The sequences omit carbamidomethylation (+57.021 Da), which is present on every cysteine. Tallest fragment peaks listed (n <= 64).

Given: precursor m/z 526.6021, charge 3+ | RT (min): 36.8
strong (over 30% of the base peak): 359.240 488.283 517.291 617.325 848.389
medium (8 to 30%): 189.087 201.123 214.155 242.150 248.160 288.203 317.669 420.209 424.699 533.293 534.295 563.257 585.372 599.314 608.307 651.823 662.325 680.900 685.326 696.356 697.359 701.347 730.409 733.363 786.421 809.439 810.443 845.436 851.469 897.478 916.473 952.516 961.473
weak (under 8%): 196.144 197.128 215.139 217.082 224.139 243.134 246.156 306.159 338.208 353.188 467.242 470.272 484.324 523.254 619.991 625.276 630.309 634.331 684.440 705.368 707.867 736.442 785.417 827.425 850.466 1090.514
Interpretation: YNREVADLEEALR (prob. 99%)
Modified residues: none
Calculated mass: 1576.7845 Da
Mass error: -0.0 ppm
Bond coverage: 9 of 12
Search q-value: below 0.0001
From protein: Uncharacterized protein (CTHT_0011900, G0S106)
Organism: Chaetomium thermophilum
Interpreted peaks:
215.14  LE-28 internal
243.13  LE internal
288.20  y2
359.24  y3
424.70  b7^2+
470.27  y4-18
488.28  y4
563.26  b4
599.31  y5-18
617.33  y5
634.33  a5
662.33  b5
705.37  a6
707.87  y12^2+
730.41  y6
733.36  b6
827.43  y7-18
845.44  y7
848.39  b7
916.47  y8
961.47  b8
1090.51  b9
Probable co-eluting peptide: QLLYIGDTK/2 at m/z 525.80, with b2 242.15, y2 248.16, y4 420.21, y5 533.29, y6 696.36, y7 809.44

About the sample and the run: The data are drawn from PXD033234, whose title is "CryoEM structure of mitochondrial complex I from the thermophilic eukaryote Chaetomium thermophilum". Taxonomy: Thermochaetoides thermophila. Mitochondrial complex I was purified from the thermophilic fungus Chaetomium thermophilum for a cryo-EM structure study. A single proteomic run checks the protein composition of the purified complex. Sample conditions: material: purified mitochondrial complex I. Peptides were generated by digestion with trypsin. Instrument used: Orbitrap Fusion Lumos. Fragmentation used: HCD.